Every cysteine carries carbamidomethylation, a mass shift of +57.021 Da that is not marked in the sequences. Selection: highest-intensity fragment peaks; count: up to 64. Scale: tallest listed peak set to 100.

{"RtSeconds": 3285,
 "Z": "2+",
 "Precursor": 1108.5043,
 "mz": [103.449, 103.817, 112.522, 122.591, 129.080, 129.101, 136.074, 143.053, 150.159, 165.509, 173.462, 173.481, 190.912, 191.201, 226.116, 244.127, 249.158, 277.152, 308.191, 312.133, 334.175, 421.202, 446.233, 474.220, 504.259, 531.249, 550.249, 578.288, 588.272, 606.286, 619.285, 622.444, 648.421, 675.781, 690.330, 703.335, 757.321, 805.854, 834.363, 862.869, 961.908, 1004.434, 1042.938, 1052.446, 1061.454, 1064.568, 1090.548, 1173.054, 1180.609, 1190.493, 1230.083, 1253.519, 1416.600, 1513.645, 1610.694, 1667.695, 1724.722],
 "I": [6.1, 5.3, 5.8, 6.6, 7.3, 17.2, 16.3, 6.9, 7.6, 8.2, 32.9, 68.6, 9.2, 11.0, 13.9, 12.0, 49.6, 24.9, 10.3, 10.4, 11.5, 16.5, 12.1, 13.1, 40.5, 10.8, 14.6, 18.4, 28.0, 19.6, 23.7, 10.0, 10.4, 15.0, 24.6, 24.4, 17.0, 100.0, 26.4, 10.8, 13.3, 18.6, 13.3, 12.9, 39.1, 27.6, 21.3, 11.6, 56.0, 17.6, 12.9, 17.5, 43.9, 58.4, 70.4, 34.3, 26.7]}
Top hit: LYGSAGGPPPEEGGEQADKDEL
Assignment confidence: 99%
Close rivals: -
Modifications: none | Precursor mass error: +1.1 ppm | Explained intensity: 65% | Bond coverage: 15 of 21 | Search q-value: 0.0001 | Measured neutral mass: 2214.994 Da | Order not fixed by the main ion series: L1-Y2, P10-E11, G14-Q16, K19-E21
Interpreted peaks: y4 = 504.259 | y5 = 619.285 | y6 = 690.330 | y9 = 1004.434 | y10 = 1061.454 | y11 = 1190.493 | y13 = 1416.600 | y14 = 1513.645 | y14^2+ = 757.321 | y15 = 1610.694 | y15^2+ = 805.854 | y16 = 1667.695 | y16^2+ = 834.363 | y17 = 1724.722 | y17^2+ = 862.869 | b2 = 277.152 | b3 = 334.175 | b4 = 421.202 | b7 = 606.286 | b8 = 703.335 | b21^2+ = 1042.938 | y20-NH3^2+ = 961.908 | b5-H2O = 474.220 | b6-H2O = 531.249 | b7-H2O = 588.272 | a2 = 249.158 | a7 = 578.288 | int(DK) = 244.127 | imm Y = 136.074

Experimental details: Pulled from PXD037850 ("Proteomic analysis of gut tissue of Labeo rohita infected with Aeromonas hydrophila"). The biological material was derived from Labeo rohita. Sample details: material: intestine tissue; treatment: vehicle (PBS injection); time: 48 hours post infection. Peptides were generated by digestion with trypsin. For these measurements the instrument was Orbitrap Fusion and fragmentation was done by HCD.